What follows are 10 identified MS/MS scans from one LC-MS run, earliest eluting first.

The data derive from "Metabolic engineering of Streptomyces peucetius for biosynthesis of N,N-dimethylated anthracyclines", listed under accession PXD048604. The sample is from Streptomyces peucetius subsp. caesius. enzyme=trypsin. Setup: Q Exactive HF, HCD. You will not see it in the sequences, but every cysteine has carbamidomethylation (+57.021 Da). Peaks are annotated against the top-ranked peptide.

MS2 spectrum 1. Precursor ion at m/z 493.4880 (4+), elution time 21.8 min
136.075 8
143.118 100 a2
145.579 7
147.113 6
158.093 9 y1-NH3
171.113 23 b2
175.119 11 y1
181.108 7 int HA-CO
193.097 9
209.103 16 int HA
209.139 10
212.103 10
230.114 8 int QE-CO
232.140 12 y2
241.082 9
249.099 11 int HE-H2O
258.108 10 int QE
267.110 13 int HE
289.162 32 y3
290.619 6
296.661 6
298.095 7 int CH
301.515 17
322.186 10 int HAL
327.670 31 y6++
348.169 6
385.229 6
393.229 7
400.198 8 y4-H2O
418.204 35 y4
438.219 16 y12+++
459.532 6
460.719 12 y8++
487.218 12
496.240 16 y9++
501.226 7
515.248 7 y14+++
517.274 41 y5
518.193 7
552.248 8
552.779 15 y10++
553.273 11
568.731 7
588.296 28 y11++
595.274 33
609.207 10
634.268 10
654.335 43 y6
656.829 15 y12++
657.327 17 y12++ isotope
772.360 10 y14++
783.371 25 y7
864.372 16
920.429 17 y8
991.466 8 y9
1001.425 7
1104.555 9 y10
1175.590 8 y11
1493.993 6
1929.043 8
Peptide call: AVQEACHALAHEHVEGGR (confident)
Mods: only the fixed ones
Precursor error: +2.6 ppm

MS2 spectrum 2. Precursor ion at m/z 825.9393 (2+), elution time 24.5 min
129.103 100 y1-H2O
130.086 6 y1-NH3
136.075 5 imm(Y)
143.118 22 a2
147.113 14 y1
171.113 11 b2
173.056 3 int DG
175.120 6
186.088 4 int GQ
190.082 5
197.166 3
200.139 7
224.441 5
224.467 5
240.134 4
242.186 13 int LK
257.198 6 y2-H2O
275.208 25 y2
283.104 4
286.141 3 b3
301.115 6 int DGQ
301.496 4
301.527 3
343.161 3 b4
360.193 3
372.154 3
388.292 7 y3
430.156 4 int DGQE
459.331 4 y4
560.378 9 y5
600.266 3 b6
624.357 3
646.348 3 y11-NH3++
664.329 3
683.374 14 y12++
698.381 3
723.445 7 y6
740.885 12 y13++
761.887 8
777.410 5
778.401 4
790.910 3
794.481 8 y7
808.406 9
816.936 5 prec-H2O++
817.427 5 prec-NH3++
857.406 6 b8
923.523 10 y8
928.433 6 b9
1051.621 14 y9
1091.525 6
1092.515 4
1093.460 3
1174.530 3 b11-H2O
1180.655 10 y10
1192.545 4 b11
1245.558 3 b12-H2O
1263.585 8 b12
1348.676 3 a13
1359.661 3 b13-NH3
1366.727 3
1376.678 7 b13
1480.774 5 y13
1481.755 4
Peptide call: AVDGQEKEAYTALKK (confident)
Mods: none
Precursor error: +1.0 ppm

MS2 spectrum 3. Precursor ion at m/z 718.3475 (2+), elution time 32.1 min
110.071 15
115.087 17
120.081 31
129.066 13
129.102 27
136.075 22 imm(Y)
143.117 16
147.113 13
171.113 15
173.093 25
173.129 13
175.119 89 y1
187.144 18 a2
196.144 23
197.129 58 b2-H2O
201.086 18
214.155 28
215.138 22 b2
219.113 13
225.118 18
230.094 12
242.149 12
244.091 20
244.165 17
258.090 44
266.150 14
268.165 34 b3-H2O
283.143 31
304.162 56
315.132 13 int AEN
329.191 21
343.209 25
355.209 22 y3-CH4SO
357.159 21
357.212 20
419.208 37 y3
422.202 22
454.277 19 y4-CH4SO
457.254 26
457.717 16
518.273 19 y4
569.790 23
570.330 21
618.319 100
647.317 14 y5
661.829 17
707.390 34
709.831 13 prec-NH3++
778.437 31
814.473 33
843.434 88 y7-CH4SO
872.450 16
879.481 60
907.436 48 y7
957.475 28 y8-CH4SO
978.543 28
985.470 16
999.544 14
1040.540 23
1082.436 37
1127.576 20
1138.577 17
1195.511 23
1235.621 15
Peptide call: ITAENPYEVPM[Oxidation]R (confident)
Mods: oxidation on M11
Precursor error: -0.6 ppm

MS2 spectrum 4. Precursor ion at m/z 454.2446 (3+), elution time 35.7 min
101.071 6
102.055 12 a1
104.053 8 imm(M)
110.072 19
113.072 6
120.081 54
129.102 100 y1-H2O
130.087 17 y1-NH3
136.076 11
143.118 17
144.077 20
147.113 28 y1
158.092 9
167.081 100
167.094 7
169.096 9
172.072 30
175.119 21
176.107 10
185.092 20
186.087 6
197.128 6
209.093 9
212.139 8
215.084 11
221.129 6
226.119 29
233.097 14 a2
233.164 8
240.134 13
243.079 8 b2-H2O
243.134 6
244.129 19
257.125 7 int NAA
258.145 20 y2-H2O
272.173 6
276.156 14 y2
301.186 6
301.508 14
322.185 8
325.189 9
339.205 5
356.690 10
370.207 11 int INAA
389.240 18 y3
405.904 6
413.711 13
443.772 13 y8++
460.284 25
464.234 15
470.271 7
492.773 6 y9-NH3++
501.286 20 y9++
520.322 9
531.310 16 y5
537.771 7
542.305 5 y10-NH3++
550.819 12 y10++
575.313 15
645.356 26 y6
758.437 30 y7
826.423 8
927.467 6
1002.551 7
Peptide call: EMVDKINAALEK (confident)
Mods: none
Precursor error: +3.8 ppm

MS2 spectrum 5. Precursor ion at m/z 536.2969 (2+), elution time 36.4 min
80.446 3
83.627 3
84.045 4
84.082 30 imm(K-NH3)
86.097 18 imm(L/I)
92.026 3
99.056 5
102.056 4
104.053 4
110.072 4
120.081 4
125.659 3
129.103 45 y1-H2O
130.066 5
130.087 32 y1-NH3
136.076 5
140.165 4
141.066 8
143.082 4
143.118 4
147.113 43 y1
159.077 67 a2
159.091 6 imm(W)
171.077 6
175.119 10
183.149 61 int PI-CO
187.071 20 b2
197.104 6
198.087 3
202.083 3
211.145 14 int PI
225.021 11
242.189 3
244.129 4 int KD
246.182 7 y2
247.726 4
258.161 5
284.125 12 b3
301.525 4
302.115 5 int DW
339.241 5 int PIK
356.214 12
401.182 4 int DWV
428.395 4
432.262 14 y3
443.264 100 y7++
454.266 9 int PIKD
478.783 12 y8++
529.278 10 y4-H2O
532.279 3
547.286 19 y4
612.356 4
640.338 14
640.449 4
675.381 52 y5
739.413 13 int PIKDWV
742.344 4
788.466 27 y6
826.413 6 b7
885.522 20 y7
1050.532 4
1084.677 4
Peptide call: DAPIKDWVK (confident)
Mods: none
Precursor error: +3.0 ppm

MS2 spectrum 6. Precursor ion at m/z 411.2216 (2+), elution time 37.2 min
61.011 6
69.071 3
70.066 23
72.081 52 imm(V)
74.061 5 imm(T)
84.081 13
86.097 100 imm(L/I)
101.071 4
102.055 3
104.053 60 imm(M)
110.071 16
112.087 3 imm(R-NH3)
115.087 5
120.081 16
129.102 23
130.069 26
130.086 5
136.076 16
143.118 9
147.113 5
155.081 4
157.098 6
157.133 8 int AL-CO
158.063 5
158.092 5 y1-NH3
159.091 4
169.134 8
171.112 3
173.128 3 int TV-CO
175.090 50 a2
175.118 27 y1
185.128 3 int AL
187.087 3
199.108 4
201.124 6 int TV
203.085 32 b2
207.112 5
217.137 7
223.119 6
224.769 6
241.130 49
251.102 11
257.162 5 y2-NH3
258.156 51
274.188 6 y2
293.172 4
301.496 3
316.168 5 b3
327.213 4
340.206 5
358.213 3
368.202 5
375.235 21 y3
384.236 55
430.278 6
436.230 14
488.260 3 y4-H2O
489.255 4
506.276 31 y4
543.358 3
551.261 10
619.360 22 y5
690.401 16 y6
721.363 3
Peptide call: MALMTVR (confident)
Mods: none
Precursor error: -1.5 ppm

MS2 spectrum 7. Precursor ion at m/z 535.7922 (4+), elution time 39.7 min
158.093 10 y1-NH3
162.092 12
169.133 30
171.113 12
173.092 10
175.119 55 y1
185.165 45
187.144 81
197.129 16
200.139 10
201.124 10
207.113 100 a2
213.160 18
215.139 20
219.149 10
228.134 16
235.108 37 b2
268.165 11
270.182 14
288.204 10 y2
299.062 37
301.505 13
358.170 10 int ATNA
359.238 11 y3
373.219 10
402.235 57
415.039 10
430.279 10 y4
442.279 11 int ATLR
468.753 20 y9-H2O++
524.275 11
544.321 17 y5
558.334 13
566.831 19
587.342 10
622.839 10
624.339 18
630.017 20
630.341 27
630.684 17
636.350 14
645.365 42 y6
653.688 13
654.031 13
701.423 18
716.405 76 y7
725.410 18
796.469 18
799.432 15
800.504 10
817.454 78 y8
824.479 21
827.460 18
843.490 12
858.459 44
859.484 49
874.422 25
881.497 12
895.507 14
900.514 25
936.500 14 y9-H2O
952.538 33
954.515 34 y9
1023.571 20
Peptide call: YAATLRPWVQHTATNAALR (confident)
Mods: none
Precursor error: +2.8 ppm

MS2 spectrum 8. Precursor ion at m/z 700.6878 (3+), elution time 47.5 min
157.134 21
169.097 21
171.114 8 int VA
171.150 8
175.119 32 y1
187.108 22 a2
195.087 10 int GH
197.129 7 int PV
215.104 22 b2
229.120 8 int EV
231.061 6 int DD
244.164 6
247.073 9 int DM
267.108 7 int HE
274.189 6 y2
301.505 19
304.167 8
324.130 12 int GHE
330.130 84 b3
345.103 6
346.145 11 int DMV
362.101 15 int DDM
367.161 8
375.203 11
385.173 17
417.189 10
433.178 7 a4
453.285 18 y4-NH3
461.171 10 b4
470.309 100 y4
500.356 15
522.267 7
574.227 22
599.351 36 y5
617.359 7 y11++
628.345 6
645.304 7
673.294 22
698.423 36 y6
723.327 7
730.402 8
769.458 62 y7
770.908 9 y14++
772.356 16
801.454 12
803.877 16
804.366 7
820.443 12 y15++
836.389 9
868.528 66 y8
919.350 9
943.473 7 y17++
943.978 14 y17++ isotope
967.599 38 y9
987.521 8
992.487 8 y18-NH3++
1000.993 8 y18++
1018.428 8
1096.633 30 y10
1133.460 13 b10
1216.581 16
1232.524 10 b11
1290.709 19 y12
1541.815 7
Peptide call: VDDMVSYGHEVVAVEPVVR (confident)
Mods: none
Precursor error: +2.8 ppm

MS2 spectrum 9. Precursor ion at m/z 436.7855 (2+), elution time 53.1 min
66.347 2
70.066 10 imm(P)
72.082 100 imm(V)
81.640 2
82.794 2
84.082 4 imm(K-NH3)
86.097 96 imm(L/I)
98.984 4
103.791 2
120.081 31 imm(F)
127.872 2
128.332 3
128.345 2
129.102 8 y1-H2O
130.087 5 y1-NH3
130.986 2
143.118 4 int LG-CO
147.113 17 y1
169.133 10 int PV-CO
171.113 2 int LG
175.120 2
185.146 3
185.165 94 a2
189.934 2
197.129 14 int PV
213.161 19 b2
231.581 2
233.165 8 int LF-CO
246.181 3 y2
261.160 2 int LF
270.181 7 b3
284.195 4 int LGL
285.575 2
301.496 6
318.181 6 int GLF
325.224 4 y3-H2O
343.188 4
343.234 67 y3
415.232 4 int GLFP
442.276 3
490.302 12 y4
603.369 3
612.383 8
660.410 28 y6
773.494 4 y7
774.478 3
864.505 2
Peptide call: VLGLFPVK (confident)
Mods: none
Precursor error: +3.8 ppm

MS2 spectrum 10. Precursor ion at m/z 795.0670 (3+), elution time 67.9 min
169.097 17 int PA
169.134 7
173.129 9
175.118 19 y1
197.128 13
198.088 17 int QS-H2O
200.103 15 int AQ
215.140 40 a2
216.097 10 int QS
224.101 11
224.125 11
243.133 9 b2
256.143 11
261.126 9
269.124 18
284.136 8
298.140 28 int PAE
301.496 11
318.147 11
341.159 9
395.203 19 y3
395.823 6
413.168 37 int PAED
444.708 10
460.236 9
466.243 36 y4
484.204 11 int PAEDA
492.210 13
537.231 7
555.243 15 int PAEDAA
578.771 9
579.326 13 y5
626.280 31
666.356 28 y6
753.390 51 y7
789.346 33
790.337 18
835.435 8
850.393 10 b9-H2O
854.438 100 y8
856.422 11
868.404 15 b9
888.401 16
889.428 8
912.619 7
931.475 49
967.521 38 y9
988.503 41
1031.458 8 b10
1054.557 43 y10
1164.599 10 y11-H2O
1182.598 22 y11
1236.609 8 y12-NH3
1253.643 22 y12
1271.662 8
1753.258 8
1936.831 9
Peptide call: ELPAEDAAAYVAQSITSSLAGYR (confident)
Mods: none
Precursor error: +3.7 ppm